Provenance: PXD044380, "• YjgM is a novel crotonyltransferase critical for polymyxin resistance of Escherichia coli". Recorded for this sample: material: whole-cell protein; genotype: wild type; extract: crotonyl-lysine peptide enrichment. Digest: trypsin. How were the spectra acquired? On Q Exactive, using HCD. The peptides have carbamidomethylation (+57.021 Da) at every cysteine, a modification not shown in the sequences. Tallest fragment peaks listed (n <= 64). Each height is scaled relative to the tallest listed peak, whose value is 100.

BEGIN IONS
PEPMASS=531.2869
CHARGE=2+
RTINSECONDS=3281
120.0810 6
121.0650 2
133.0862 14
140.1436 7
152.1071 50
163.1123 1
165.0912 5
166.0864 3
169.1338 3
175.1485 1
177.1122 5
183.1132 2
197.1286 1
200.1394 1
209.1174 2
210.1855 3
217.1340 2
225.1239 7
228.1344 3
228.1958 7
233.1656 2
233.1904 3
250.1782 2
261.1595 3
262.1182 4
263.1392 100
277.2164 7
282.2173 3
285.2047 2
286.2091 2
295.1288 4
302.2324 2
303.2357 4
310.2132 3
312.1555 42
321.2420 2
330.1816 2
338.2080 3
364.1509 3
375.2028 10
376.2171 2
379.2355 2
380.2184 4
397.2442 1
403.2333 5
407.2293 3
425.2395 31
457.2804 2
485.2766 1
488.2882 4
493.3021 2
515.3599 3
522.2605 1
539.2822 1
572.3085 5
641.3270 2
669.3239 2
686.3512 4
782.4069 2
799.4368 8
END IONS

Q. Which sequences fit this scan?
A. DK[Crotonyl]LFNLPF
Estimated probability: 0.90
Next best: nothing close

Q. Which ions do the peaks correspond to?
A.
166.0864	y1
263.1392	y2
312.1555	b2
425.2395	b3
572.3085	b4
686.3512	b5
799.4368	b6
295.1288	b2-NH3
407.2293	b3-H2O
669.3239	b5-NH3
782.4069	b6-NH3
397.2442	a3
200.1394	internal-NL-CO
228.1344	internal-NL
233.1656	internal-LF-CO
261.1595	internal-LF
262.1182	internal-FN
282.2173	internal-K[Crotonyl]L-CO
310.2132	internal-K[Crotonyl]L
375.2028	internal-LFN
457.2804	internal-K[Crotonyl]LF
488.2882	internal-LFNL
120.0810	imm(F)

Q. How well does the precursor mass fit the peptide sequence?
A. The calculated m/z equals 531.2869; accordingly, the error equals -0.1 ppm.

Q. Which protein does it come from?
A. UDP-galactopyranose mutase (glf, P37747), residues 88 to 95.

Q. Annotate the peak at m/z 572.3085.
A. Assignment for m/z 572.3085: b4, i.e. the first 4 residues (DKLF), charge 1+.

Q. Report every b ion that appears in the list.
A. b2, b3, b4, b5 and b6.